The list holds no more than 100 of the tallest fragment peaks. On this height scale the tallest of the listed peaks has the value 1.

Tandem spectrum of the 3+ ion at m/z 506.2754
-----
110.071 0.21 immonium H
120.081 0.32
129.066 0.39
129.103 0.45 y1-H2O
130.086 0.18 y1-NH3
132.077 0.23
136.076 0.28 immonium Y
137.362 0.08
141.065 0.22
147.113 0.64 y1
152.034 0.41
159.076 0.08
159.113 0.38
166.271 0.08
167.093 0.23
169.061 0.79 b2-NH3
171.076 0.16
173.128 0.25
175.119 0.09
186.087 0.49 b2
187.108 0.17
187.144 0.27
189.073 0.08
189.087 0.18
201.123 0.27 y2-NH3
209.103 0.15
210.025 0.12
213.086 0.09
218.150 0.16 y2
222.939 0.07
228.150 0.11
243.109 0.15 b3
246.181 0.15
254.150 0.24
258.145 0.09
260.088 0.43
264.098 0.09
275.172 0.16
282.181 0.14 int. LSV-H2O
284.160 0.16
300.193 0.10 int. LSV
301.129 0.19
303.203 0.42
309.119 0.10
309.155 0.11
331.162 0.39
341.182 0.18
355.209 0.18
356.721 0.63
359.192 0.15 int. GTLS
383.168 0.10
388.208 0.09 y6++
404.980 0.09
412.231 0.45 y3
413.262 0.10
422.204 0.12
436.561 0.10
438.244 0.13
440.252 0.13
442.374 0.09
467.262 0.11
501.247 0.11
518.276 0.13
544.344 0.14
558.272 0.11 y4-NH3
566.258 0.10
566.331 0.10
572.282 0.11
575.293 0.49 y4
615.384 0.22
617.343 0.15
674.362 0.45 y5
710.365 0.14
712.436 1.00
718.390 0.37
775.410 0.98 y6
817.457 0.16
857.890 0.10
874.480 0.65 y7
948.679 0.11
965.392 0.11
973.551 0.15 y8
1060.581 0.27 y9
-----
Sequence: GQGTLSVVTVYH(cam)AK
Certainty: 70%
Not ruled out: other - 30%
Neutral mass: 1515.804 Da

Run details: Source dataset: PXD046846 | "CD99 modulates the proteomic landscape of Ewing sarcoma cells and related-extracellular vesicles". Organism of origin: Homo sapiens. Experimental condition: strain: TC-71; material: extracellular vesicles from cell culture medium; health: Ewing sarcoma; medium: IMDM with 10% vesicle-depleted fetal bovine serum; time: 24 h conditioning; extract: RIPA lysate, tryptic digest. Digestion protease: trypsin. Analysis was carried out on Q Exactive.